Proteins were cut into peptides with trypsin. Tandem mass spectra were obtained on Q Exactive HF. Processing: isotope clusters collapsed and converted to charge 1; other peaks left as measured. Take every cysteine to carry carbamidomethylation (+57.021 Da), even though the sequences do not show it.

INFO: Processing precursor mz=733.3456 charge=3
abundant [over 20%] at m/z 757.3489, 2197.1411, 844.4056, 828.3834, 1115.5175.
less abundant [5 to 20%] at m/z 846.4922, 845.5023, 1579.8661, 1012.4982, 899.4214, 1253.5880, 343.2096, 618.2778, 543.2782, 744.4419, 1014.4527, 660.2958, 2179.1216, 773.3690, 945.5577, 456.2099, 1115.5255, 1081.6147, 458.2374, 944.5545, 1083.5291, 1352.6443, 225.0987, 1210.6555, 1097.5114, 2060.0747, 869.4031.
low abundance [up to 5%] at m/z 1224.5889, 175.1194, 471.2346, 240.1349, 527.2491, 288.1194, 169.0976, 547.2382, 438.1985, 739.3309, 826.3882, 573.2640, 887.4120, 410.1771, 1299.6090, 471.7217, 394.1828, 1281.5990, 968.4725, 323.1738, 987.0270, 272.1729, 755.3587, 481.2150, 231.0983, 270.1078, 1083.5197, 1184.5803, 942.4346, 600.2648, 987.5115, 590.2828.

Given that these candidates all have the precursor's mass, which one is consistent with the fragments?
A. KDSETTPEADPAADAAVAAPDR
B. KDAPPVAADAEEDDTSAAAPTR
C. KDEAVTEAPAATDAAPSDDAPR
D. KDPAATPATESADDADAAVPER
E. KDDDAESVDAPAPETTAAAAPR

KDEAVTEAPAATDAAPSDDAPR, choice C. A count of matched b and y ions gives 2 for A, 2 for B, 18 for C, 2 for D and 3 for E.

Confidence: near certain
Peaks accounted for: internal AP = 169.0976, y1 = 175.1194, internal TE = 231.0983, internal APA = 240.1349, internal ATD-H2O = 270.1078, y2 = 272.1729, internal ATD = 288.1194, y3 = 343.2096, internal PAATD = 456.2099, y4 = 458.2374, b9 2+ = 471.2346, internal PAATDA = 527.2491, b5 = 543.2782, y5 = 573.2640, y6 = 660.2958, b7-H2O = 755.3587, y7 = 757.3489, b7 = 773.3690, b8-H2O = 826.3882, y8 = 828.3834, b8 = 844.4056, y18-NH3 2+ = 869.4031, y9 = 899.4214, b10 = 1012.4982, y10 = 1014.4527, b11 = 1083.5291, b12 = 1184.5803, b13-H2O = 1281.5990, b13 = 1299.6090, b14-H2O = 1352.6443